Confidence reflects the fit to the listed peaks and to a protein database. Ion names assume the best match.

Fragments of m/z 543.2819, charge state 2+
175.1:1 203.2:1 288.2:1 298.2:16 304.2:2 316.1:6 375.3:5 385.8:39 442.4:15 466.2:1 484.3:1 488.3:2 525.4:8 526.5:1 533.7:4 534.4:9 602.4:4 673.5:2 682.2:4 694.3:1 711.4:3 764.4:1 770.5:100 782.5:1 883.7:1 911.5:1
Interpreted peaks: 304.2 = y2; 375.3 = y3; 488.3 = y4; 602.4 = y5; 673.5 = y6; 770.5 = y7; 385.8 = y7++; 442.4 = y8++; 316.1 = b3; 484.3 = b5; 711.4 = b7; 782.5 = b8; 911.5 = b9; 298.2 = b3-H2O; 764.4 = b8-H2O; 288.2 = a3; 534.4 = precursor-H2O++
Top candidate: DSLPANIAER
Probability correct: 0.99
Competing matches: none close
PTMs: none
Chemical formula: C45H76N14O17
Mass error: -1.9 ppm
Matched intensity: 90%
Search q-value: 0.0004
Source protein: Membrane protein (BatF92_02180, A0A0P0F000)

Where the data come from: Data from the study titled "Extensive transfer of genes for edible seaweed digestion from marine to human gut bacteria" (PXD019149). Organism of origin: Bacteroides thetaiotaomicron. The sample: strain: 3731. Proteolytic enzyme: trypsin. Fragmentation by CID; spectra measured on LTQ Orbitrap Classic. Expect fragment mass errors of up to 0.5 m/z.